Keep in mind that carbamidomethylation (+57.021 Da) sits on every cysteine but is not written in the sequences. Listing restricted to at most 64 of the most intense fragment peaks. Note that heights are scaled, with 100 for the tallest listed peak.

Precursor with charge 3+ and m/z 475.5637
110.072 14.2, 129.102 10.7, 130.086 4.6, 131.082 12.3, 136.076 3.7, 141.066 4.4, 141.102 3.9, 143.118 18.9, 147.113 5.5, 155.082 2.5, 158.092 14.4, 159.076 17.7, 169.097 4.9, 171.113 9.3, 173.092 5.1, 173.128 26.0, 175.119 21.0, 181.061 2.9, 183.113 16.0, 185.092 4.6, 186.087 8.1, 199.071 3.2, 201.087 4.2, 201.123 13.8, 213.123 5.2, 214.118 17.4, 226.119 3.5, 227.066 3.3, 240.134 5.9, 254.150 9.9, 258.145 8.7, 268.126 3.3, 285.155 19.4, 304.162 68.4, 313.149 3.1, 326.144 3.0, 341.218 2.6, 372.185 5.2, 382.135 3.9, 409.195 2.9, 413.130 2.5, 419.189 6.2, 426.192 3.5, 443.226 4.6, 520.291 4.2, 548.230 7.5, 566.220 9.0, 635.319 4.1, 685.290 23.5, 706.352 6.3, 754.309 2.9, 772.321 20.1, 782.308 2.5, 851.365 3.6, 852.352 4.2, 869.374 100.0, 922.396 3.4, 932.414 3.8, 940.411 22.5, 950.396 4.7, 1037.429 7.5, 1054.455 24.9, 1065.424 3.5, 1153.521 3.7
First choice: ISAVNAPSHEDER (99%)
Mods: none; Molecular formula: C58H93N19O23; Monoisotopic mass: 1423.6692 Da; Explained intensity: 84%; Cleavages seen: 11 of 12; Stretches of unproven order: I1-S2
Assignments:
110.072  immonium H
131.082  int. SA-CO
141.066  int. SA-H2O
141.102  int. AP-CO
143.118  int. AV-CO
158.092  y1-NH3
159.076  int. SA
169.097  int. AP
171.113  int. AV
173.128  a2
175.119  y1
183.113  b2-H2O
185.092  int. PS
186.087  int. NA
201.123  b2
214.118  int. VN
240.134  int. SAV-H2O
254.150  b3-H2O
258.145  int. SAV
285.155  int. AVN
304.162  y2
372.185  int. SAVN
382.135  int. HED
419.189  y3
548.230  y4
566.220  int. PSHED
685.290  y5
754.309  y6-H2O
772.321  y6
851.365  y7-H2O
852.352  y7-NH3
869.374  y7
922.396  y8-H2O
940.411  y8
1037.429  y9-NH3
1054.455  y9
1153.521  y10

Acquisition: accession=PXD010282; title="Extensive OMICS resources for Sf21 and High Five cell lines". Species in the dataset: Spodoptera frugiperda and Trichoplusia ni. Recorded for this sample: strain: Sf21; material: cells; extract: tryptic peptides, high pH reversed-phase prefractionated; method: MaxQuant Andromeda peak list, HCD FTMS. Digestion: trypsin. Charge deconvolution was applied to those fragments whose charge was readable.